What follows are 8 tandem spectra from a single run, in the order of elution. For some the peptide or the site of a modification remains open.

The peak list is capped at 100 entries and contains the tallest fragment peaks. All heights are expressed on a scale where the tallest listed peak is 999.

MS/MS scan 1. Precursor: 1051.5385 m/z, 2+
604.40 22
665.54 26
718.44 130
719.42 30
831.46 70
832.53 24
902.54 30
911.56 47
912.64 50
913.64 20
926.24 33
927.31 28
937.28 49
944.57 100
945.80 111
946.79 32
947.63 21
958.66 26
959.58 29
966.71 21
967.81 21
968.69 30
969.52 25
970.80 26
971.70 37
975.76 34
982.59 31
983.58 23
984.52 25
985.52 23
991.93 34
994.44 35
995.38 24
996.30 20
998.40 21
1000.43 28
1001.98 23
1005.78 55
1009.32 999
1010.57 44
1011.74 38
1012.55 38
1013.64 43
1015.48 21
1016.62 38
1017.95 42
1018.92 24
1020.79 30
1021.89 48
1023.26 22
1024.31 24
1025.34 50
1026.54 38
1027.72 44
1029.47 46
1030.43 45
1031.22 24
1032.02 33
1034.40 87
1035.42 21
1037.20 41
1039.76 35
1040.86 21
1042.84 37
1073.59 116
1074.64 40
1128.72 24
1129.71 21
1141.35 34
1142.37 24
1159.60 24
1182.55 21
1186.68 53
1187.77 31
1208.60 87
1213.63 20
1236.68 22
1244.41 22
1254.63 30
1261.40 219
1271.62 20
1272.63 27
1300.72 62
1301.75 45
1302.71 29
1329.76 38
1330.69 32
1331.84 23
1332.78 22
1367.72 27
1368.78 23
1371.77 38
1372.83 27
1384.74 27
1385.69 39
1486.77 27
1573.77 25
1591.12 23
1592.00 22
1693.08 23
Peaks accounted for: y5 (604.40), y6 +N (718.44), y7 +I (831.46), y8 +L (944.57), y9 +E (1073.59), y10 +L (1186.68), y11 +N (1300.72), y12 +A (1371.77), y13 +D (1486.77), y14 +S (1573.77), y17++ +SN[Deamidated]N (945.80), b10 (1029.47), b12 +EL (1271.62), b13 +I (1384.74), b10-NH3 (1012.55), b12-NH3 (1254.63), b13-NH3 (1367.72), y6 isotope (719.42), y7 isotope (832.53), y9 isotope (1074.64), y10 isotope (1187.77), y11 isotope (1301.75), b13-NH3 isotope (1368.78), y12 isotope (1372.83)
Sequence: VLSN[Deamidated]NSDANLELINTWVAK (50%); else VLSNN[Deamidated]SDANLELINTWVAK (45%)
Same sequence; the site is what is uncertain.
Source protein: Plasma protease C1 inhibitor (SERPING1, P05155)
Organism: Homo sapiens
Precursor neutral mass: 2101.062 Da

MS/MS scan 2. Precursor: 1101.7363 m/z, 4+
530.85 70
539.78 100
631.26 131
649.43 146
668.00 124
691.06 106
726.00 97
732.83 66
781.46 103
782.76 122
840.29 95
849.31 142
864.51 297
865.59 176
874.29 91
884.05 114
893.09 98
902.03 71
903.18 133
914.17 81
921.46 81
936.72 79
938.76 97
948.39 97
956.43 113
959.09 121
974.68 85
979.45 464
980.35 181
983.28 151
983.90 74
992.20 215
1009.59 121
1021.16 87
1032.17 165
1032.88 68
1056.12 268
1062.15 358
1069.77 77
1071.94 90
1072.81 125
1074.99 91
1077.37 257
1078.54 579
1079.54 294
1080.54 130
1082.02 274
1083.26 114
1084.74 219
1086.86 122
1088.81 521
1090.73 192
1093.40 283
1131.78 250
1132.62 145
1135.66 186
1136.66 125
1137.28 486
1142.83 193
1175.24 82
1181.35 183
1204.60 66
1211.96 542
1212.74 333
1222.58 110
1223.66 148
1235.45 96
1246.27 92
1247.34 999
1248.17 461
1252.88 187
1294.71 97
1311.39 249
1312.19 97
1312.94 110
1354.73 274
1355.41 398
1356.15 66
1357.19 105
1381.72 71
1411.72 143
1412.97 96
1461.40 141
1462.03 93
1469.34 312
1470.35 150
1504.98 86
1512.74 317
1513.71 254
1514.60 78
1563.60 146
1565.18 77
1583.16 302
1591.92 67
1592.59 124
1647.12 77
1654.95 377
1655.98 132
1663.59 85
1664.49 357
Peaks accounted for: y6 (781.46), y10 (1235.45), y14++ (902.03), y16++ +FL (1032.17), y18++ +AQ (1131.78), y19++ +C[Carbamidomethyl] (1211.96), y20++ +A (1247.34), y21++ +Q (1311.39), y22++ +S (1354.73), y23++ +N (1411.72), y24++ +N[Deamidated] (1469.34), y25++ +S (1512.74), y26++ +T (1563.60), y27++ +G (1591.92), y28+++ +S (1090.73), y30+++ +VG (1142.83), b5 (649.43), b7 +SQ (864.51), b8 +D (979.45), b9 +V (1078.54), b9++ (539.78), b10 +G (1135.66), b11 +S (1222.58), b13++ +GT (691.06), b18++ (956.43), b19++ +A (992.20), b20++ +C[Carbamidomethyl] (1071.94), b11-H2O (1204.60), b7 isotope (865.59), b8 isotope (980.35), b9 isotope (1079.54), b10 isotope (1136.66)
Sequence: RYN[Deamidated]LTSQDVGSGTSN[Deamidated]NSQAC[Carbamidomethyl]AQFLEQYFHDSDLAQFM[Oxidation]R (50%); else RYN[Deamidated]LTSQDVGSGTSNN[Deamidated]SQAC[Carbamidomethyl]AQFLEQYFHDSDLAQFM[Oxidation]R (25%)
Same sequence; the site is what is uncertain.
Precursor neutral mass: 4402.916 Da

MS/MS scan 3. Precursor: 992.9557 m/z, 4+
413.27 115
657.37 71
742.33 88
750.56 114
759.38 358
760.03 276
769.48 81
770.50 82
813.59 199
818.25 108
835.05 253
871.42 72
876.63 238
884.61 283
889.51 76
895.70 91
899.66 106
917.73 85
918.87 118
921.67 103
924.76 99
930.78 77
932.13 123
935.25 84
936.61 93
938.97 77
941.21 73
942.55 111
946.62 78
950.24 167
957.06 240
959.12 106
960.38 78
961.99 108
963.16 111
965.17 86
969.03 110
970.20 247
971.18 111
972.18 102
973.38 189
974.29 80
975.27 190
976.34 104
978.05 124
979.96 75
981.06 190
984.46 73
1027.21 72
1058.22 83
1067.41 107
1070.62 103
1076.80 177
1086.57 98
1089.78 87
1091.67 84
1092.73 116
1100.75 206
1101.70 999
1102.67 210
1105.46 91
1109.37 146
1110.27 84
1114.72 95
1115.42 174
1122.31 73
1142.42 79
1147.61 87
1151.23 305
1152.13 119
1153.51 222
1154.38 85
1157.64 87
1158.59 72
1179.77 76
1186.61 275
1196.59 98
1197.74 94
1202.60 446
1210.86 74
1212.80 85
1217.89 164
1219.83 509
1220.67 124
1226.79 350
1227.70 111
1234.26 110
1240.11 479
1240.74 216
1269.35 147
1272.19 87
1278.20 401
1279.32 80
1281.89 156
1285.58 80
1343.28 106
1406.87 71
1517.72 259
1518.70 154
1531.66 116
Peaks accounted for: y3 +HTR (413.27), y5 +EN[Deamidated] (657.37), y6 +L (770.50), y13 (1517.72), y13++ (759.38), y15++ +PH (876.63), y18++ +ESF (1058.22), y20++ +VS (1151.23), y21++ +H (1219.83), y22++ +V (1269.35), y24++ +QF (1406.87), y31+++ (1202.60), y32+++ +L (1240.11), y33+++ +N (1278.20), b6 (742.33), b7 +E (871.42), b9 +NT (1086.57), b10 +A (1157.64), b11 +Q (1285.58), b13 +FV (1531.66), b14++ +H (835.05), b15++ +V (884.61), b21++ (1226.79), b18-H2O++ (1027.21), y19++ or y9 (1101.70), b10 isotope (1158.59), y13 isotope (1518.70)
Sequence: HNLFDDENTAQFVHVSESFPHPGFN[Deamidated]MSLLEN[Deamidated]HTR (75%)
Precursor neutral mass: 3967.794 Da

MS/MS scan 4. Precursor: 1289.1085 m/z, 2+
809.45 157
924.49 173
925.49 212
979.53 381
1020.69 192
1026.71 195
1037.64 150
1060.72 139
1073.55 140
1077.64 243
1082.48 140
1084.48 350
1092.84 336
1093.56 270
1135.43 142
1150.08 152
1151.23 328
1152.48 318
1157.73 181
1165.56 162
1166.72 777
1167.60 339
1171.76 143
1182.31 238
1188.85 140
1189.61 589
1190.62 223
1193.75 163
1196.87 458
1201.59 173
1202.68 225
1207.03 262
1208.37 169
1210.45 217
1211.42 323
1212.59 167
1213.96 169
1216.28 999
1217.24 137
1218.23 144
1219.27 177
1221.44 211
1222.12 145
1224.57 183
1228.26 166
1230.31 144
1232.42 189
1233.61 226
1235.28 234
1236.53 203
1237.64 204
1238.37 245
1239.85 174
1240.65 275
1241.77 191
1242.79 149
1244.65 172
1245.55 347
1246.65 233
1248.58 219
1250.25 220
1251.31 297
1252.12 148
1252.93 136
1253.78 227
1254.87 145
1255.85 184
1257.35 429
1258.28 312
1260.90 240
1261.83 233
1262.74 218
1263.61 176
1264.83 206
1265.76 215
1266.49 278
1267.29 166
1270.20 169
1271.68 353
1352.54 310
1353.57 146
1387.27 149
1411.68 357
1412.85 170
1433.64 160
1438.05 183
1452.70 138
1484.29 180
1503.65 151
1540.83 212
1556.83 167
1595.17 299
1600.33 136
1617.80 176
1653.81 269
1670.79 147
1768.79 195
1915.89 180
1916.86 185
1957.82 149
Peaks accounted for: no assignments
Sequence: no confident match
Precursor neutral mass: 2576.202 Da

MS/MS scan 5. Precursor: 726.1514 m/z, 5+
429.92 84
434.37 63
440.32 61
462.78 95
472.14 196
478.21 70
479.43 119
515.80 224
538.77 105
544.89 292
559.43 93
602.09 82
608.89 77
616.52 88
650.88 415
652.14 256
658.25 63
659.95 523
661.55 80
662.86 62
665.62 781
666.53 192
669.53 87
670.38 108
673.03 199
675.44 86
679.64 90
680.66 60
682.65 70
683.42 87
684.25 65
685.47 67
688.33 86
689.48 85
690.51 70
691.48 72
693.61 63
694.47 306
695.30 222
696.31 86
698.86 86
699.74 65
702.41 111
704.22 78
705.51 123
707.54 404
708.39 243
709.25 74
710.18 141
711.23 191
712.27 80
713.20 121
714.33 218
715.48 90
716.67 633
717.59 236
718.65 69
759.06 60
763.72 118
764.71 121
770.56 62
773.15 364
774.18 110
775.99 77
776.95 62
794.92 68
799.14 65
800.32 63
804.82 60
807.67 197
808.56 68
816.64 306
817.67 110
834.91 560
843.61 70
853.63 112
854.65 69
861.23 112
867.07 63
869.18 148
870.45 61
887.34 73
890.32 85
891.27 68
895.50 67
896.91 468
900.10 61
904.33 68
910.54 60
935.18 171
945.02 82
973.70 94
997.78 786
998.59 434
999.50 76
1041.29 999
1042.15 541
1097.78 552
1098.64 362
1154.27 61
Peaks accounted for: y16+++ (665.62), y17++ +S (1041.29), y17+++ (694.47), y18++ +I (1097.78), y23+++ (890.32), b8++ (429.92), b9++ +V (479.43), b10++ +C[Carbamidomethyl] (559.43), b12++ +GG (616.52), b13++ +S (659.95), b14++ +L (716.67), b15++ +I (773.15), b16++ +S (816.64), b18++ +PC[Carbamidomethyl] (945.02), b5-NH3 (478.21), y16++ or b27+++ (997.78)
Sequence: HRGGSVTYVC[Carbamidomethyl]GGSLISPC[Carbamidomethyl]WVISATHC[Carbamidomethyl]FIDYPK isolated at M+2 (70%)
Precursor neutral mass: 3625.721 Da (M+2 peak)

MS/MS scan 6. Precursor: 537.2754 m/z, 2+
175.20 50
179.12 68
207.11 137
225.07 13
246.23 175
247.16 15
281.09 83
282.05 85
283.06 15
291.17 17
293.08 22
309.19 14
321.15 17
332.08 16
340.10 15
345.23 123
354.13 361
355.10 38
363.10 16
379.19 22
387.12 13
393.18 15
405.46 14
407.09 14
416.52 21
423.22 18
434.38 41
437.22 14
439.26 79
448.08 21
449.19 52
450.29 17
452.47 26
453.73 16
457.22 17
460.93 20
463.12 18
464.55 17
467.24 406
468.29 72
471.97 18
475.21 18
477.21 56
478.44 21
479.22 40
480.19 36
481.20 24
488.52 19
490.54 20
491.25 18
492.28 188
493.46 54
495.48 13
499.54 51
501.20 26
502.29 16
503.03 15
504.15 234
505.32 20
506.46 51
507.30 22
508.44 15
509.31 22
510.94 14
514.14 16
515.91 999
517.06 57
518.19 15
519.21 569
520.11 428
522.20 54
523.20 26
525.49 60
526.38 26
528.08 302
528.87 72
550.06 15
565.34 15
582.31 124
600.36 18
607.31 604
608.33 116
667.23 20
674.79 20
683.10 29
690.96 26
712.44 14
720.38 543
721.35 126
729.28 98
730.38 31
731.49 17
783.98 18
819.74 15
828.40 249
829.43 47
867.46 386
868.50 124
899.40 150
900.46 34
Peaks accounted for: y1 +R (175.20), y2 +A (246.23), y3 +V (345.23), y4 +F (492.28), y5 +D (607.31), y6 +I (720.38), y7 +F (867.46), b1 +[Carbamyl]-Y (207.11), b2 +F (354.13), b3 +I (467.24), b4 +D (582.31), b5 +F (729.28), b6 +V (828.40), b7 +A (899.40), b3-H2O (449.19), a1 (179.12), a3 (439.26), parent-H2O++ (528.08), b2 isotope (355.10), b3-H2O isotope (450.29), b3 isotope (468.29), y4 isotope (493.46), y5 isotope (608.33), y6 isotope (721.35), b5 isotope (730.38), b6 isotope (829.43), y7 isotope (868.50), b7 isotope (900.46)
Sequence: [Carbamyl]-YFIDFVAR (90%)
PTMs: carbamylation on the N-terminus
Monoisotopic mass: 1072.5342 Da
Source protein: Kininogen-1 (KNG1, P01042)
Organism: Homo sapiens
Precursor neutral mass: 1072.536 Da

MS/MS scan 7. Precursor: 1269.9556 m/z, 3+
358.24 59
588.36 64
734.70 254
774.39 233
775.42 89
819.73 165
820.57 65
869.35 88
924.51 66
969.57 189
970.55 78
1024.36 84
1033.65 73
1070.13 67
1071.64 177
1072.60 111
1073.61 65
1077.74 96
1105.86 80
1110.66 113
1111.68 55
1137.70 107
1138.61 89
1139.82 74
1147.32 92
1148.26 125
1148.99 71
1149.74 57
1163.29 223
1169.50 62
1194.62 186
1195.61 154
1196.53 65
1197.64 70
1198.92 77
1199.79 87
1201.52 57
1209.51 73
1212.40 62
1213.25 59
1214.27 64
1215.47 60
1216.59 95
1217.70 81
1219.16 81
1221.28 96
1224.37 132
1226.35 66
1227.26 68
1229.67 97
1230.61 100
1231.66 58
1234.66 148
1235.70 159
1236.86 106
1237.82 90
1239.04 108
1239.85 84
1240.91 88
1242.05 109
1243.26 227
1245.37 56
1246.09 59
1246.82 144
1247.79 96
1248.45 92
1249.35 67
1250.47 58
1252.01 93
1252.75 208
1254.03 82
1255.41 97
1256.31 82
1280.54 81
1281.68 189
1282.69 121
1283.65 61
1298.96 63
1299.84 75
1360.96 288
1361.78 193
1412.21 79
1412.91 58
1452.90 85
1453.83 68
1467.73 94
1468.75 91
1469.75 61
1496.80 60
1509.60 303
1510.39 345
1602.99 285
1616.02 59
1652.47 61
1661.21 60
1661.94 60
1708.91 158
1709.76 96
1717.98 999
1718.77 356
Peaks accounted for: y10 (1138.61), y11 +G (1195.61), y12 +S (1282.69), b5 (588.36), b7 +GE (774.39), b10 +PSI (1071.64), b11 +Y (1234.66), b21++ (1169.50), y17-H2O++ (924.51), y22-H2O++ (1197.64), b3-H2O (358.24), b11-H2O (1216.59), b7 isotope (775.42), b10 isotope (1072.60), y11 isotope (1196.53), b11-H2O isotope (1217.70), y12 isotope (1283.65)
Sequence: VFELVGEPSIYC[Carbamidomethyl]TSKDDQVGIWSGPAPQC[Carbamidomethyl]IIPN[Deamidated]K isolated at M+2 (40%); else VFELVGEPSIYC[Carbamidomethyl]TSKDDQVGIWSGPAPQ[Deamidated]C[Carbamidomethyl]IIPNK isolated at M+2 (35%); else VFELVGEPSIYC[Carbamidomethyl]TSKDDQ[Deamidated]VGIWSGPAPQC[Carbamidomethyl]IIPNK isolated at M+2 (10%)
Source protein: Complement component receptor 1-like protein (CR1L, Q2VPA4)
Organism: Homo sapiens
Precursor neutral mass: 3806.845 Da (M+2 peak)

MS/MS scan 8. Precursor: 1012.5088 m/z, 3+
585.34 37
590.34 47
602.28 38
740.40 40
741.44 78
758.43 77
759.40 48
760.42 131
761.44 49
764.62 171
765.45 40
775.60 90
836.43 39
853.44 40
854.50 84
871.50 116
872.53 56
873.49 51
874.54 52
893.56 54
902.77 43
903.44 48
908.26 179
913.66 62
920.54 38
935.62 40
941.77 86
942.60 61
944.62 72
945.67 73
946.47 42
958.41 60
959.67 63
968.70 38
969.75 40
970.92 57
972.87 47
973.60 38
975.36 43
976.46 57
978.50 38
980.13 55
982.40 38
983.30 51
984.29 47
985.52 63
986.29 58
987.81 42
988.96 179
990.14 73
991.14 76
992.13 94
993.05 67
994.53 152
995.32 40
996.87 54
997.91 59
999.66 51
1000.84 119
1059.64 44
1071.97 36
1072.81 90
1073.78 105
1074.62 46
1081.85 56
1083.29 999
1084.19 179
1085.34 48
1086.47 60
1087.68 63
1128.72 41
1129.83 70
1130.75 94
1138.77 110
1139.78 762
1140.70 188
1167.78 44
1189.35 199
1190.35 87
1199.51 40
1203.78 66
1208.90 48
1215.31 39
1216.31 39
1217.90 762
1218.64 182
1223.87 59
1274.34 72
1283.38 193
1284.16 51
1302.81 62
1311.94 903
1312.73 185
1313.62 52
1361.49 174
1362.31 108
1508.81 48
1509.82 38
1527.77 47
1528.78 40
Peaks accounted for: y5 (590.34), y7 +GL (760.42), y10 +DAL (1059.64), y15 (1527.77), y15++ (764.62), y20++ (1083.29), y21++ +I (1139.78), y22++ +V (1189.35), y23++ +G (1217.90), y24++ +M (1283.38), y25++ +G (1311.94), y26++ +V (1361.49), b6 (602.28), b8 +GV (758.43), b9 +I (871.50), b14 (1508.81), b19++ (988.96), b22++ +DAL (1138.77), b9-NH3 (854.50), y11 or y21-H2O++ (1130.75), b8 isotope (759.40), y7 isotope (761.44), b9 isotope (872.53), b14 isotope (1509.82), y15 isotope (1528.78)
Sequence: SNLVGMGVIPLEYLPGENADALGLTGQER plus a sodium ion in place of a proton (+21.982 Da), site not determined (90%)
Source protein: Cytoplasmic aconitate hydratase (ACO1, P21399)
Organism: Homo sapiens
Precursor neutral mass: 3034.505 Da

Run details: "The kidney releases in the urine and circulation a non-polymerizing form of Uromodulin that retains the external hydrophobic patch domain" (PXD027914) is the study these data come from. The sample under study is from Homo sapiens. Sample details: method: Orbitrap Fusion Lumos, trypsin digest, CID. Protein cleavage by trypsin. Fragmentation technique: CID. Fragment tolerance: 0.5 m/z.